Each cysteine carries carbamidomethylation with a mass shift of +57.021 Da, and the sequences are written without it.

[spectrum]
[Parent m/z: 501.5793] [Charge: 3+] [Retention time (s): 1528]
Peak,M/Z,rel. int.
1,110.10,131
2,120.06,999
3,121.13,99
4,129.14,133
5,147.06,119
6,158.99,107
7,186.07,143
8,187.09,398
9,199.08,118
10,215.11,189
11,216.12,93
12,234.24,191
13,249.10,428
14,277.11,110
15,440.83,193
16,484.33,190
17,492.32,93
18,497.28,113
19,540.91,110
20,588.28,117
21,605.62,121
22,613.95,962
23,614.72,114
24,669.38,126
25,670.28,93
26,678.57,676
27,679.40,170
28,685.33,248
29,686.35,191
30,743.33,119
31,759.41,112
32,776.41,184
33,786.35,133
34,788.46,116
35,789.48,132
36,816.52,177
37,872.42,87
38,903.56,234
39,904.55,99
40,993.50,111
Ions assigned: y1-18 (129.14), y1 (147.06), b9-18^2+ (440.83), y4 (492.32), b10-18^2+ (497.28), b11-18^2+ (540.91), y5-17 (588.28), b12^2+ (613.95), b13^2+ (678.57), y6-17 (685.33), b10-18 (993.50)
Best match: LDTPATSDPLSEEK
Confidence: 85%
Other candidates: none
Modifications: none
Calculated monoisotopic mass: 1501.7148 Da
Bonds covered: 3 of 13
Source protein: E3 ubiquitin-protein ligase RNF10 (RNF10, Q8N5U6)
Location: 776-789
Species: Homo sapiens
Observed mass: 1501.716 Da
Residues whose order the peaks leave open: L1-L10, S11-E12

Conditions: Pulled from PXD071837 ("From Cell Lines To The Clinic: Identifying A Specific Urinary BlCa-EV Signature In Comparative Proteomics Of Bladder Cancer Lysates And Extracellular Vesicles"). Species sampled: Homo sapiens. Digestion was done with trypsin. Mass spectrometer: Orbitrap Eclipse. Fragmentation method: HCD. Fragment tolerance: 0.5 m/z.